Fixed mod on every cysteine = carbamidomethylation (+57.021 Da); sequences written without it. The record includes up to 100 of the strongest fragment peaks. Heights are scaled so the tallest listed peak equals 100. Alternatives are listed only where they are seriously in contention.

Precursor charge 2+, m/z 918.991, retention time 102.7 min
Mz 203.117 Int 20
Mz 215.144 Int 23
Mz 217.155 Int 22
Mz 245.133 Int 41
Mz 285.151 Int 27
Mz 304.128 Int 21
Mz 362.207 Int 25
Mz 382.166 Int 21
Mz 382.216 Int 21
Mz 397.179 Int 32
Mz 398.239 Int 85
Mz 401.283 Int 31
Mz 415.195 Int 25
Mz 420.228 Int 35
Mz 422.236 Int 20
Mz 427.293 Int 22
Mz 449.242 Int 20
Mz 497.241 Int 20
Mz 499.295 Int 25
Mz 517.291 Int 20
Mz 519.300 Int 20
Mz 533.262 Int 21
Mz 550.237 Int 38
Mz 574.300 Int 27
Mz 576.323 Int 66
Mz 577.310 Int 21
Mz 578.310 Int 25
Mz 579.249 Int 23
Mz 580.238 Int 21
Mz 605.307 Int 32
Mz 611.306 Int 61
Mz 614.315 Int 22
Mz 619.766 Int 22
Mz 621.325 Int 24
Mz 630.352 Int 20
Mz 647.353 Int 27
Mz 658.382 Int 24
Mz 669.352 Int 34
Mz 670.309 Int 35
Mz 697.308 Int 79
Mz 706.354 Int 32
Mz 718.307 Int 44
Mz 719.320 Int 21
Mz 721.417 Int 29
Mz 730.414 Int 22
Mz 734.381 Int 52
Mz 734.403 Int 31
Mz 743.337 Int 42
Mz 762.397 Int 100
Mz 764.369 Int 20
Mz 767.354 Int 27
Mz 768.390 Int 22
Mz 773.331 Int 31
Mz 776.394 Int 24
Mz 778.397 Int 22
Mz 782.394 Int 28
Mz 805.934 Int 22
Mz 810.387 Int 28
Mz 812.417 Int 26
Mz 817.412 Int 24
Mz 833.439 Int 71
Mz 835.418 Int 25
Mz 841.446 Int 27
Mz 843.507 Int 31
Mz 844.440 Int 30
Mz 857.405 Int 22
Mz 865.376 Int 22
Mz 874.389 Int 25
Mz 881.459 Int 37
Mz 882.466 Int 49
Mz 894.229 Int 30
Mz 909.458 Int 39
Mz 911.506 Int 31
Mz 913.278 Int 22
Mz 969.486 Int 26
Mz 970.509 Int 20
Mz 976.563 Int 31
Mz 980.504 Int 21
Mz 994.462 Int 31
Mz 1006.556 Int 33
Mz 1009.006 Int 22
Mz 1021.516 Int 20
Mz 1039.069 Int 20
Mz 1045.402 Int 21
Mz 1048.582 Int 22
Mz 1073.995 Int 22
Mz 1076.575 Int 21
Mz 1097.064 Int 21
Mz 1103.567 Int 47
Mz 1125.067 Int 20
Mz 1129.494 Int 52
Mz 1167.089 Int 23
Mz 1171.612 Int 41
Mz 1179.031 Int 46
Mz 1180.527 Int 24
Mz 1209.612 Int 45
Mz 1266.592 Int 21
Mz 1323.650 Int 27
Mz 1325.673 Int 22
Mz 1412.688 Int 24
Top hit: TIVLSGYGNVAWGVCIK (prob. 90%)
Modified residues: only the fixed ones
Formula: C84H133N21O23S
Monoisotopic mass: 1835.9604 Da
Intensity explained: 14%
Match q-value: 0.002
Observed mass: 1835.967 Da
Order not shown by the fragments: T1-L4, G6-Y7, G8-V10, C15-K17
Peak assignments: 420.228 -> y3, 519.300 -> y4, 576.323 -> y5, 762.397 -> y6, 833.439 -> y7, 1103.567 -> y10, 1323.650 -> y12, 427.293 -> b4, 734.403 -> b7

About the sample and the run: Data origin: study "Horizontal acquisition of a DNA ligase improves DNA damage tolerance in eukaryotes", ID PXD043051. The sample originates from Adineta vaga. Conditions of this sample: material: whole animal soluble protein extract. Digestion protease: trypsin. MS/MS acquired on timsTOF Pro.